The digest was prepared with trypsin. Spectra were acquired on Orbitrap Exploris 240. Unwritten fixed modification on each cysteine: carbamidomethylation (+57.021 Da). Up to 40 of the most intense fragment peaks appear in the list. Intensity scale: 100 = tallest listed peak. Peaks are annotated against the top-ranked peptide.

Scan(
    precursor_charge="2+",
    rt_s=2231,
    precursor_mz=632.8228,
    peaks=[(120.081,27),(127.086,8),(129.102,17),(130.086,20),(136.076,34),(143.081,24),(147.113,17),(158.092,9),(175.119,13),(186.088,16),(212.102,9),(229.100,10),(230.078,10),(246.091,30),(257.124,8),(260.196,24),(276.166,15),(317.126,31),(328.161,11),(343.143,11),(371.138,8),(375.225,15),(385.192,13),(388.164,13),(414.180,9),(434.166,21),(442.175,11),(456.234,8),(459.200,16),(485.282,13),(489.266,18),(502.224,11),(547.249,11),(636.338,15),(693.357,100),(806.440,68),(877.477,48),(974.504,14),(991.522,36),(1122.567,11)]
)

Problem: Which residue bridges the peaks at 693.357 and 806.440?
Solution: Gap of 113.083 observed, consistent with residue mass 113.084 for leucine or isoleucine (L/I).

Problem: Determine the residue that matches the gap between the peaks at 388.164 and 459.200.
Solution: The two peaks differ by 71.036; this matches alanine (A), residue mass 71.037.

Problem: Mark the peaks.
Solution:
y1 147.113
y2 260.196
y3 375.225
y4 489.266
y5 636.338
y6 693.357
y7 806.440
y8 877.477
y9 991.522
y10 1122.567
b2 143.081
b4 388.164
b5 459.200
y1-H2O 129.102
y1-NH3 130.086
y9-NH3 974.504
b4-NH3 371.138
b5-NH3 442.175
internal-NA-CO 158.092
internal-NA 186.088
internal-ND 230.078
internal-MN 246.091
internal-AMN 317.126
internal-GFND 434.166
imm(F) 120.081

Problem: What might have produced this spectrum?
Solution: AAMNALGFNDLK (confidence 0.99)

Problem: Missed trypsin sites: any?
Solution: Missed sites: 0.

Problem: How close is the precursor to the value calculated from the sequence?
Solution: Error in ppm: +2.3 (calculated m/z 632.8214).

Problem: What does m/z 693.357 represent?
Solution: The ion y6 accounts for m/z 693.357: the last 6 residues (GFNDLK), charge 1+.

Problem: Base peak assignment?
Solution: Ion: y6. m/z: 693.357. Corresponds to the last 6 residues (GFNDLK), charge 1+.